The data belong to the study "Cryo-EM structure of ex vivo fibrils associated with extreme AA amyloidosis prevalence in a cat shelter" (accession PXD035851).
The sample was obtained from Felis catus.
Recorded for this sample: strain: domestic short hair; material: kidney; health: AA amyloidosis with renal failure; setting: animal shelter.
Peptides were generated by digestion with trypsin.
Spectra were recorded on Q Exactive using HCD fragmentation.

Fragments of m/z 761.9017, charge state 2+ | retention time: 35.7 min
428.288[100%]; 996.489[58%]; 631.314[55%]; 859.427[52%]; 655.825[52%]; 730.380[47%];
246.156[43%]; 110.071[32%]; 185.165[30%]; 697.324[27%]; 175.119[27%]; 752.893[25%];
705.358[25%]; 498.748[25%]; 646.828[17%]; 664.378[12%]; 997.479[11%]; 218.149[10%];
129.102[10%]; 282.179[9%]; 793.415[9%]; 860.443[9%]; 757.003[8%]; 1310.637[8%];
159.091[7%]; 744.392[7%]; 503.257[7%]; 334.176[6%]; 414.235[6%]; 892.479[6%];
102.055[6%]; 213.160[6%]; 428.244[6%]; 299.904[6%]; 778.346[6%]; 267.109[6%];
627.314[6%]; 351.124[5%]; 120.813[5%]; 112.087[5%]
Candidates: {"LVGSGLHEVGAAGEAR": "99%"}
Modified residues: none
Elemental formula: C64H107N21O22
Calculated mass: 1521.7900 Da
Precursor mass error: -0.7 ppm
Explained intensity: 69%
Bonds covered: 11 of 15
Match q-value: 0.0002
From protein: Elastin microfibril interfacer 1 (EMILIN1, A0ABI7XES5)
Residues: 519-534
Protein's organism: Felis catus
Residues the ladder does not order: S4-G5, G10-A11, A12-E14
Peak annotations: 102.055 -> immonium E, 110.071 -> immonium H, 112.087 -> immonium R-NH3, 175.119 -> y1+, 185.165 -> a2+, 213.160 -> b2+, 246.156 -> y2+, 267.109 -> HE internal, 414.235 -> b5+, 498.748 -> y10++, 503.257 -> y5+, 627.314 -> y13++, 631.314 -> y7+, 655.825 -> y14++, 664.378 -> b7+, 705.358 -> y15++, 730.380 -> y8+, 752.893 -> p-H2O++, 793.415 -> b8+, 859.427 -> y9+, 892.479 -> b9+, 996.489 -> y10+, 1310.637 -> y14+